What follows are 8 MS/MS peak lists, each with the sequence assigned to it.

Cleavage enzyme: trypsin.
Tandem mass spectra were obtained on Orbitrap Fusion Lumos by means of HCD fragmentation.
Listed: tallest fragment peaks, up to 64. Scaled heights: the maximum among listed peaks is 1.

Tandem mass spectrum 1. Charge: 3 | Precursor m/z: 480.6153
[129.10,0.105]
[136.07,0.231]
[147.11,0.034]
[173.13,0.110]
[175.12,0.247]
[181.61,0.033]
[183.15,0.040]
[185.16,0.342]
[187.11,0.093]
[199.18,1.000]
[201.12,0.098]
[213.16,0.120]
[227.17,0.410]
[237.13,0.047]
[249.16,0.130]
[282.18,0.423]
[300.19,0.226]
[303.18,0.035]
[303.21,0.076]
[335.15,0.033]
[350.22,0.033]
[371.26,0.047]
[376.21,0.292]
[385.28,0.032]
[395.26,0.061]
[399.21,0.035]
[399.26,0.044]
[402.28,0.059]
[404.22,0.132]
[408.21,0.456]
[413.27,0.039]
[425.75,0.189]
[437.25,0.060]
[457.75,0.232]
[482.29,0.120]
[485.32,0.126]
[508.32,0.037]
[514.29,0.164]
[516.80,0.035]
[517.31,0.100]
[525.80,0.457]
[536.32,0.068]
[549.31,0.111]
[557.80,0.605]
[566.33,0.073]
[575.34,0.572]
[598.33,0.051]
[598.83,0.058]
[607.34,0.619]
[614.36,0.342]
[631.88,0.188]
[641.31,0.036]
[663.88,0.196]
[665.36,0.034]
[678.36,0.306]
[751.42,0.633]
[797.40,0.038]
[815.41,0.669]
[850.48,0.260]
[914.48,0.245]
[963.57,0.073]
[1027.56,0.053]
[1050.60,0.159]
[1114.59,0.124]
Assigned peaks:
175.12 y1
303.21 y2
402.28 y3
549.31 y4
678.36 y5
815.41 y6
408.21 y6²⁺
914.48 y7
457.75 y7²⁺
1027.56 y8
514.29 y8²⁺
1114.59 y9
557.80 y9²⁺
607.34 y10²⁺
663.88 y11²⁺
227.17 b2
413.27 b4
485.32 y4-CH4SO
614.36 y5-CH4SO
751.42 y6-CH4SO
797.40 y6-H2O
376.21 y6-CH4SO²⁺
399.21 y6-H2O²⁺
850.48 y7-CH4SO
425.75 y7-CH4SO²⁺
963.57 y8-CH4SO
482.29 y8-CH4SO²⁺
1050.60 y9-CH4SO
525.80 y9-CH4SO²⁺
575.34 y10-CH4SO²⁺
598.33 y10-H2O²⁺
631.88 y11-CH4SO²⁺
395.26 b4-H2O
199.18 a2
385.28 a4
173.13 internal SL-CO
185.16 internal LV-CO
187.11 internal VS
201.12 internal SL
213.16 internal LV
237.13 internal VH
282.18 internal LVS-H2O
300.19 internal LVS
350.22 internal LVH
399.26 internal VSLV
437.25 internal SLVH
598.83 y10-H2O²⁺ 13C
Best match: ILVSLVHEM[Oxidation]VKR (confidence 99%)
Calculated monoisotopic mass: 1438.8330 Da

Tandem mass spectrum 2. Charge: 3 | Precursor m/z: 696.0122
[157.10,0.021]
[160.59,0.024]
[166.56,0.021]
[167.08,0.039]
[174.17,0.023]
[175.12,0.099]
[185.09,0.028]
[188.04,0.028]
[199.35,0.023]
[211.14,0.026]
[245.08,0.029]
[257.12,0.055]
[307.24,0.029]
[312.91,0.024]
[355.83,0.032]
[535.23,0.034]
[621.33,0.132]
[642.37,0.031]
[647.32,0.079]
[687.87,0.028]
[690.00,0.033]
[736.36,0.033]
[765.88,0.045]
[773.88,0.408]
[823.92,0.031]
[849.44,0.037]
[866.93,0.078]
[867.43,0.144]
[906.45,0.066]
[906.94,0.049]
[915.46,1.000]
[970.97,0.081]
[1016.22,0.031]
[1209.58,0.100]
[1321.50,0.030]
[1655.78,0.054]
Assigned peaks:
175.12 y1
621.33 y5
736.36 y6
849.44 y7
773.88 y12²⁺
866.93 y14²⁺
915.46 y15²⁺
257.12 b3
906.45 y15-H2O²⁺
906.94 y15-NH3²⁺
970.97 y16-NH3²⁺
690.00 precursor-H2O³⁺
157.10 internal PS-CO
167.08 internal PS-H2O
185.09 internal PS
867.43 y14²⁺ 13C
Best match: GAQPSVPWREEIDAFLDR (confidence 90%)
Calculated monoisotopic mass: 2085.0280 Da

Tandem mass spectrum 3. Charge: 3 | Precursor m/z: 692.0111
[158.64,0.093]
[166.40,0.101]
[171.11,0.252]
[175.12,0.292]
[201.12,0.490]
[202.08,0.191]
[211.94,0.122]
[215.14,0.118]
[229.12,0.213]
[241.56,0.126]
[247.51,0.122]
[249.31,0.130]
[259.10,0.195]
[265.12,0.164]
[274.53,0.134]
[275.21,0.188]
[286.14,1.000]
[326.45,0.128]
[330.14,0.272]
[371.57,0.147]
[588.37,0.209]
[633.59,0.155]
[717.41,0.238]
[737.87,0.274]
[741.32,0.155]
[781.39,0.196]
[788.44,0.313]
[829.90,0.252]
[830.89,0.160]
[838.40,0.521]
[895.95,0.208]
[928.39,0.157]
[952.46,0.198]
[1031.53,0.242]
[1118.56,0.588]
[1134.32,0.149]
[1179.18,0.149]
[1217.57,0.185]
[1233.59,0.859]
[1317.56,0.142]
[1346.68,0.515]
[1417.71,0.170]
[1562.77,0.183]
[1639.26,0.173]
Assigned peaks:
275.21 y2
588.37 y5
717.41 y6
788.44 y7
1031.53 y9
1118.56 y10
1233.59 y11
1346.68 y12
1417.71 y13
737.87 y14²⁺
781.39 y15²⁺
838.40 y16²⁺
952.46 y18²⁺
171.11 b2
286.14 b3
829.90 y16-NH3²⁺
201.12 internal LD-CO
202.08 internal NS
229.12 internal LD
259.10 internal NSG
330.14 internal NSGA
Best match: GLDINSGALDSNEAEAEIKK (confidence 99%)
Calculated monoisotopic mass: 2073.0226 Da

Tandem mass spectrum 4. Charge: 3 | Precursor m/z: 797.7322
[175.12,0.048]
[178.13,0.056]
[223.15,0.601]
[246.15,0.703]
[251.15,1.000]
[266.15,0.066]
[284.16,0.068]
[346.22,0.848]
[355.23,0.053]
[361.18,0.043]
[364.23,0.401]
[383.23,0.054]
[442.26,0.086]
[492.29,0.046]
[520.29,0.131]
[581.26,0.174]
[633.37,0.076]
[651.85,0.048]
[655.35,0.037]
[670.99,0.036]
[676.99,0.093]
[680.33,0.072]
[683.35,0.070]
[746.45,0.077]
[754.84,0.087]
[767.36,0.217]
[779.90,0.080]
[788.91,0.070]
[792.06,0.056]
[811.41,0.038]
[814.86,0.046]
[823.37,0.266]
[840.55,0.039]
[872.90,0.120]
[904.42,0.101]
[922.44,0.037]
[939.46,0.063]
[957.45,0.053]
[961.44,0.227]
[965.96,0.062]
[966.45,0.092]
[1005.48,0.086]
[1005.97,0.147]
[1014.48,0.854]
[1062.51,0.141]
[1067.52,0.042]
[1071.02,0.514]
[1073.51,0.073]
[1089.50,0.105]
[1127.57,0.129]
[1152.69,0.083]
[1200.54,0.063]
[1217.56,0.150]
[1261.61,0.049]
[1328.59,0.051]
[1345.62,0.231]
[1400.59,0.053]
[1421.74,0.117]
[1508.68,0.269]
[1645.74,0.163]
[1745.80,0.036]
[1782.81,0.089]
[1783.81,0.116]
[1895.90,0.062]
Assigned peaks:
175.12 y1
246.15 y2
361.18 y3
581.26 y5
680.33 y6
767.36 y7
904.42 y8
961.44 y9
1089.50 y10
1217.56 y11
1345.62 y12
1508.68 y13
754.84 y13²⁺
1645.74 y14
823.37 y14²⁺
872.90 y15²⁺
922.44 y16²⁺
965.96 y17²⁺
1014.48 y18²⁺
1071.02 y19²⁺
1127.57 y20²⁺
251.15 b2
364.23 b3
746.45 b7
442.26 b8²⁺
651.85 b11²⁺
1200.54 y11-NH3
1328.59 y12-NH3
814.86 y14-NH3²⁺
957.45 y17-NH3²⁺
1005.48 y18-H2O²⁺
1005.97 y18-NH3²⁺
1062.51 y19-NH3²⁺
346.22 b3-H2O
223.15 a2
792.06 precursor-NH3³⁺
266.15 internal PSV-H2O
284.16 internal PSV
383.23 internal PSVV
520.29 internal PSVVH
683.35 internal PSVVHY
966.45 y17²⁺ 13C
Best match: HLLPSVVHYQQQGHSVGYDAR (confidence 99%)
Calculated monoisotopic mass: 2390.1880 Da

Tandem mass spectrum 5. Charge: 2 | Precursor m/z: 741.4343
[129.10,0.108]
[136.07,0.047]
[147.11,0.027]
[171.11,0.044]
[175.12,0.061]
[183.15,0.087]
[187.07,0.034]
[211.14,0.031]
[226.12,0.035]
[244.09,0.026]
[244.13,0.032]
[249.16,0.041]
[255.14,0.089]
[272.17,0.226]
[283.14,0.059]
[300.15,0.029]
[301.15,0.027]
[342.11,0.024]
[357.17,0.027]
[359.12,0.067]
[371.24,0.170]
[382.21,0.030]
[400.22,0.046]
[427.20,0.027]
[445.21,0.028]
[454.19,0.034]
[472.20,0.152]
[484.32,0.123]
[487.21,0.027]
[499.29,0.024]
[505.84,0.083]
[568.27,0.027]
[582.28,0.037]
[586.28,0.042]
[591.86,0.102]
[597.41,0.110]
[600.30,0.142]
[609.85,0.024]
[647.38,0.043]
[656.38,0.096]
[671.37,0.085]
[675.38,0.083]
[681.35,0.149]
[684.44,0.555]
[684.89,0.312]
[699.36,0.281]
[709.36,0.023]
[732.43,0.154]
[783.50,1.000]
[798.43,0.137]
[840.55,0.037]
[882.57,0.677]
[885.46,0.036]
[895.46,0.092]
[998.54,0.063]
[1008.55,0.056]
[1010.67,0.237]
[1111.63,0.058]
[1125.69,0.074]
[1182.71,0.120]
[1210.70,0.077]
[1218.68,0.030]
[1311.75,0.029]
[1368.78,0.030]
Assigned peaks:
175.12 y1
272.17 y2
371.24 y3
484.32 y4
597.41 y5
684.44 y6
783.50 y7
882.57 y8
1010.67 y9
505.84 y9²⁺
1125.69 y10
1182.71 y11
591.86 y11²⁺
1311.75 y12
656.38 y12²⁺
1368.78 y13
684.89 y13²⁺
171.11 b2
300.15 b3
357.17 b4
472.20 b5
600.30 b6
699.36 b7
798.43 b8
885.46 b9
998.54 b10
1111.63 b11
1210.70 b12
255.14 y2-NH3
647.38 y12-H2O²⁺
454.19 b5-H2O
582.28 b6-H2O
681.35 b7-H2O
671.37 a7
732.43 precursor-H2O²⁺
187.07 internal GE
244.09 internal GEG
244.13 internal DK
301.15 internal GDK
359.12 internal GEGD
400.22 internal GDKV
Best match: LGEGDKVVSLIVPR (confidence 99%)
Calculated monoisotopic mass: 1480.8613 Da

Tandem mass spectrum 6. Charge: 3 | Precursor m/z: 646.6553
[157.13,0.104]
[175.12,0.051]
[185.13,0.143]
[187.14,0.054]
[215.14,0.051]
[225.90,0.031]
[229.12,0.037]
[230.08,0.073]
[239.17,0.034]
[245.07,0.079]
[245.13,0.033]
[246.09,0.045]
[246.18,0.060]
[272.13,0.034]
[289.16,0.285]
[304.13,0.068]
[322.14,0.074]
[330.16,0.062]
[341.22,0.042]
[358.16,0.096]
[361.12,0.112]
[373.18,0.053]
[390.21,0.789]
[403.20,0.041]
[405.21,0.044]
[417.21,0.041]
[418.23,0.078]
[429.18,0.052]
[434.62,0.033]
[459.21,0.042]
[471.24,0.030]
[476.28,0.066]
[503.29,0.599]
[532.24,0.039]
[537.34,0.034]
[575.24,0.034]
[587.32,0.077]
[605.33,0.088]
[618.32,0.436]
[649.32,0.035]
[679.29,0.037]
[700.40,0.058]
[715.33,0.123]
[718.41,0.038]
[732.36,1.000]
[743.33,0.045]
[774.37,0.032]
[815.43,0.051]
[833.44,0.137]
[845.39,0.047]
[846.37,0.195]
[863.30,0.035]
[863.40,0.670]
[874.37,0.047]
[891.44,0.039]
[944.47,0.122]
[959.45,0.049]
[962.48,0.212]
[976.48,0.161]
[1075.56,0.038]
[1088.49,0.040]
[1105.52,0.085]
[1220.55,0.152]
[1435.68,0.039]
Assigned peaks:
175.12 y1
289.16 y3
390.21 y4
503.29 y5
618.32 y6
732.36 y7
863.40 y8
976.48 y9
1105.52 y10
1220.55 y11
185.13 b2
341.22 b4
605.33 b6
718.41 b7
833.44 b8
962.48 b9
1075.56 b10
1435.68 b13
272.13 y3-NH3
373.18 y4-NH3
715.33 y7-NH3
845.39 y8-H2O
846.37 y8-NH3
959.45 y9-NH3
1088.49 y10-NH3
587.32 b6-H2O
700.40 b7-H2O
815.43 b8-H2O
944.47 b9-H2O
157.13 a2
187.14 internal TL-CO
215.14 internal TL
229.12 internal LD
230.08 internal ND
245.07 internal DE
245.13 internal LM
246.09 internal MN
304.13 internal GYT-H2O
322.14 internal GYT
330.16 internal TLD
358.16 internal LDE
361.12 internal MND
459.21 internal TLDE
471.24 internal LDEL
Best match: LAVGYTLDELMNDITGGR (confidence 99%)
Calculated monoisotopic mass: 1936.9564 Da

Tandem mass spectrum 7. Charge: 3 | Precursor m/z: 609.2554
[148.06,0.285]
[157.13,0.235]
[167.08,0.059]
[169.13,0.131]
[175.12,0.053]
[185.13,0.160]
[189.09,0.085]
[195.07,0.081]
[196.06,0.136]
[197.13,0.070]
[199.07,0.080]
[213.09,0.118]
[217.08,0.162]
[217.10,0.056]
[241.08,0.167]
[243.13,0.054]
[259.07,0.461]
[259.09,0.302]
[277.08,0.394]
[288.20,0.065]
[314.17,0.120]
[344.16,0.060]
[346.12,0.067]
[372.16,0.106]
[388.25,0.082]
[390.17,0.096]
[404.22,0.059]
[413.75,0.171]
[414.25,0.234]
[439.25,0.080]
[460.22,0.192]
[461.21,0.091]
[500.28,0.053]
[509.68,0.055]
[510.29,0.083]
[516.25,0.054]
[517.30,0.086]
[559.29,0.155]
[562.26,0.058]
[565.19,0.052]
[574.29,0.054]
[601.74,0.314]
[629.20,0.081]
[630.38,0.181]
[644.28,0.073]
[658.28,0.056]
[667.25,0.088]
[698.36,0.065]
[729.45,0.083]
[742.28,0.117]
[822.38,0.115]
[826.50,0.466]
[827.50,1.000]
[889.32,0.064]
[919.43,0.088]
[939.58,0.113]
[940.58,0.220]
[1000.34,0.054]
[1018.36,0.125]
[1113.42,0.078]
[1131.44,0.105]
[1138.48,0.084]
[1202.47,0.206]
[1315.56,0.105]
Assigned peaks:
148.06 y1
185.13 b2
314.17 b3
461.21 b4
574.29 b5
1202.47 b11
601.74 b11²⁺
1315.56 b12
658.28 b12²⁺
259.09 y2-H2O
346.12 y3-H2O
510.29 b5-CH4SO
1138.48 b11-CH4SO
157.13 a2
372.16 internal LEM[Oxidation]-H2O
390.17 internal LEM[Oxidation]
Best match: ALEM[Oxidation]IDM[Oxidation]HGGDLFSEE (confidence 90%)
Calculated monoisotopic mass: 1824.7546 Da

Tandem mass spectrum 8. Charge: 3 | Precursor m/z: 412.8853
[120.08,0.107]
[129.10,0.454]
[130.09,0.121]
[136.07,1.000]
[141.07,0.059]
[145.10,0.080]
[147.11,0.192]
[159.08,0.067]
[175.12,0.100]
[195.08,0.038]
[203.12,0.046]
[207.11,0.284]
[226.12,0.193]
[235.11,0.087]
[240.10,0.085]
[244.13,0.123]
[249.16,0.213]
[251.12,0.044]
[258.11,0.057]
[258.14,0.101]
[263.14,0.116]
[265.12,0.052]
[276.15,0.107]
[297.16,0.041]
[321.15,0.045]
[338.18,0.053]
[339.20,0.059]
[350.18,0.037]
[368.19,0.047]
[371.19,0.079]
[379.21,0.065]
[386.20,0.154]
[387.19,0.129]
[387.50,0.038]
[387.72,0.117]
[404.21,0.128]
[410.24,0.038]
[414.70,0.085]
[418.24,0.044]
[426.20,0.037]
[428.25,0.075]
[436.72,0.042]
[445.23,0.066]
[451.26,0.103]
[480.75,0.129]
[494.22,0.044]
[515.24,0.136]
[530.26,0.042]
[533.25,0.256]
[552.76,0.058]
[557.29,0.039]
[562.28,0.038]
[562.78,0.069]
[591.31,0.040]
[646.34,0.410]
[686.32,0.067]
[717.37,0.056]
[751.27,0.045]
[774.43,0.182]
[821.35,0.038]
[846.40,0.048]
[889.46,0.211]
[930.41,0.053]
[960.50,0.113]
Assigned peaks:
147.11 y1
276.15 y2
404.21 y3
533.25 y4
646.34 y5
774.43 y6
387.72 y6²⁺
889.46 y7
445.23 y7²⁺
297.16 y7³⁺
960.50 y8
480.75 y8²⁺
562.28 y9²⁺
591.31 b5
129.10 y1-H2O
130.09 y1-NH3
258.14 y2-H2O
386.20 y3-H2O
387.19 y3-NH3
515.24 y4-H2O
379.21 y6-NH3²⁺
436.72 y7-NH3²⁺
249.16 a2
207.11 internal YA-CO
235.11 internal YA
240.10 internal EQ-H2O
244.13 internal DK
258.11 internal EQ
371.19 internal LEQ
428.25 internal ADKL
136.07 imm(Y)
Best match: IYADKLEQEK (confidence 99%)
Calculated monoisotopic mass: 1235.6398 Da